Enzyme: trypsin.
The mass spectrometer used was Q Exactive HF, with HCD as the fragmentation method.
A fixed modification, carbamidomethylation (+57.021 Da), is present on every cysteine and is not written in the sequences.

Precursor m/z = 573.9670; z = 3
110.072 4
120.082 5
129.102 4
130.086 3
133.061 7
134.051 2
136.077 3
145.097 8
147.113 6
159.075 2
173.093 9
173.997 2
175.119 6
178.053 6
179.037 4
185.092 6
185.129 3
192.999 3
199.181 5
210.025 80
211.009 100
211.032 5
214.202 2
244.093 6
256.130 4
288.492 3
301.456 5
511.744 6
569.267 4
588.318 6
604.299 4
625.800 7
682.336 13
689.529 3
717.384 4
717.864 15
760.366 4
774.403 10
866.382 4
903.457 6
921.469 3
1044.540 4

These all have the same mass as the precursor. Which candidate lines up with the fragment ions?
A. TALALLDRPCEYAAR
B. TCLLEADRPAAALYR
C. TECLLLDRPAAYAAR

It's A: TALALLDRPCEYAAR.

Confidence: confident, 99%
Peak assignments: 175.119 y1 | 866.382 y7 | 511.744 y8++ | 569.267 y9++ | 625.800 y10++ | 682.336 y11++ | 717.864 y12++ | 774.403 y13++ | 173.093 b2 | 145.097 a2 | 136.077 immonium Y